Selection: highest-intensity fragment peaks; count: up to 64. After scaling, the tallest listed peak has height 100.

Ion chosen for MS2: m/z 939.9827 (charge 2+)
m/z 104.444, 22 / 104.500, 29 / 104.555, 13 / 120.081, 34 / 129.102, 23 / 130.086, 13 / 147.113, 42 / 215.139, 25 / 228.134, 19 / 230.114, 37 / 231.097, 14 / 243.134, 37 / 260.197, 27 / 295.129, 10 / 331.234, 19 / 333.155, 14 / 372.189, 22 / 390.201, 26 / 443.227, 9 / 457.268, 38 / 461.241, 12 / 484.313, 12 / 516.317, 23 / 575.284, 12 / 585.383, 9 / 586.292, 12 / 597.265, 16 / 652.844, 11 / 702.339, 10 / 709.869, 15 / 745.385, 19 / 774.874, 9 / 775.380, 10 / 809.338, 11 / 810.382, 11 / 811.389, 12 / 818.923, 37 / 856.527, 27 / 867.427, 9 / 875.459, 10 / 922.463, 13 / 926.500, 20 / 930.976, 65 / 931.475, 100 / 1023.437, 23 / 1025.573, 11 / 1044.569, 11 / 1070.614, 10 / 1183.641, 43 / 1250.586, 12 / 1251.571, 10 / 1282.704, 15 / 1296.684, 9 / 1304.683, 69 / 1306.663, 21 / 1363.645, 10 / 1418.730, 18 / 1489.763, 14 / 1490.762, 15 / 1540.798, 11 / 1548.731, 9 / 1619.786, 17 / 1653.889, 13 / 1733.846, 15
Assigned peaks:
y1 +K	147.113
y2 +L	260.197
y3 +A	331.234
y6 +GGA	516.317
y10	856.527
y12 +VD	1070.614
y14 +PD(na)	1304.683
y14^2	652.844
y15 +N	1418.730
y15^2	709.869
y16 +A	1489.763
y16^2	745.385
y17^2 +F	818.923
y18^2 +L	875.459
b2 +EL	243.134
b3 +F	390.201
b4 +A	461.241
b5 +N	575.284
b7 +PD(na)	809.338
b9 +VD	1023.437
b12 +GGL	1250.586
b13 +I	1363.645
b16 +GGA	1548.731
b17 +A	1619.786
y1-H2O	129.102
y1-NH3	130.086
b3-H2O	372.189
b4-H2O	443.227
a2	215.139
parent-H2O^2	930.976
parent-NH3^2	931.475
int. GGL	228.134
int. FAN	333.155
F immonium	120.081
y16 M+1	1490.762
Peptide call: ELFANPDVDGGLIGGAALK, carrying a sodium ion in place of a proton (+21.982 Da) at an undetermined site, 90%

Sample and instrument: Proteolysis: trypsin. Instrument: Orbitrap Exploris 480; fragmentation: HCD.